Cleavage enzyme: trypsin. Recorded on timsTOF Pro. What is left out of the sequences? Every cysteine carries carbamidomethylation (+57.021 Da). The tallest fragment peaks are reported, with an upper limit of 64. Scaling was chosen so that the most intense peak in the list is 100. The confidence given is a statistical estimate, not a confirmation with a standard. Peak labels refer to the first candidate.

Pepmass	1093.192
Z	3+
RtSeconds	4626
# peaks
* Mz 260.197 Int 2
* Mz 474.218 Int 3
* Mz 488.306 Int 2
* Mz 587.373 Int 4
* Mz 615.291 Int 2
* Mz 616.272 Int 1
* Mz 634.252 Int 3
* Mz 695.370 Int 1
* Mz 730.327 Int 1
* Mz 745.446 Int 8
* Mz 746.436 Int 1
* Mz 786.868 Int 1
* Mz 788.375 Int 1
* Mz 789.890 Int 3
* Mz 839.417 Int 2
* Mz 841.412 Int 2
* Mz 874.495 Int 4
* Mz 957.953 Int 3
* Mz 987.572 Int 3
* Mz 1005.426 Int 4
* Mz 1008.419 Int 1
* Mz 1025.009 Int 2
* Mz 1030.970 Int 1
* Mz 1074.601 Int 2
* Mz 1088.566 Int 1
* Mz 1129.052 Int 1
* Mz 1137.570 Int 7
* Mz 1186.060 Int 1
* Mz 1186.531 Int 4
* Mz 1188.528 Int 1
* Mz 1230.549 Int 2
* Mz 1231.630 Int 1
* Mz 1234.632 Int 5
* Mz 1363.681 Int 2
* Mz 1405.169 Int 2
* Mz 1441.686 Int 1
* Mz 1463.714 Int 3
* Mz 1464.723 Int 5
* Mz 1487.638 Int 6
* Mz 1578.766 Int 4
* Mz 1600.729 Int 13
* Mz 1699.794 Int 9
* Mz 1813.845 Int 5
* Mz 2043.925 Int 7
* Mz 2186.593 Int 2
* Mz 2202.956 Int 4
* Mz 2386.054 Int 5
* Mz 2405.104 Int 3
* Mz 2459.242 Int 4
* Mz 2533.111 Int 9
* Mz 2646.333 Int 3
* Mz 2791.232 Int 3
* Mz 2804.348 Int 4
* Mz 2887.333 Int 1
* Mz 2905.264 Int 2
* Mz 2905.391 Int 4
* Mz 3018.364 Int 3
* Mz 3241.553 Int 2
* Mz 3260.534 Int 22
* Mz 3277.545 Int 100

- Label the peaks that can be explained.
  3277.545 p
1600.729 b(15)
2533.111 b(23)
1699.794 b(16)
745.446 y(7)
2043.925 b(19)
1487.638 b(14)
1234.632 y(11)
2386.054 b(22)-18
1813.845 b(17)
1464.723 y(13)
2905.391 y(26)
1578.766 y(14)
1005.426 b(10)
587.373 y(5)
874.495 y(8)
2804.348 y(25)
3018.364 b(28)
789.890 y(14)(2+)
987.572 y(9)
474.218 b(5)
634.252 b(6)
957.953 b(18)(2+)
1074.601 y(10)
1363.681 y(12)
260.197 y(2)
2905.264 b(27)
839.417 y(15)(2+)
1230.549 b(12)
488.306 y(4)
695.370 internal-PQEQLV

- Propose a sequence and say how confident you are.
  ADSVTCGEGKPQEQLVNTECSLEGTVDILK
How sure: confident
Also possible: nothing close

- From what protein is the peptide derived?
  L-rhamnose-binding lectin SML-like (LOC116040852, A0A8C9X4B0, Sander lucioperca), residues 54 to 83.

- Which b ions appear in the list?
  b5, b6, b10, b12, b14, b15, b16, b17, b18, b19, b23, b27 and b28.

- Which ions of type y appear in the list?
  y2, y4, y5, y7, y8, y9, y10, y11, y12, y13, y14, y15, y25 and y26.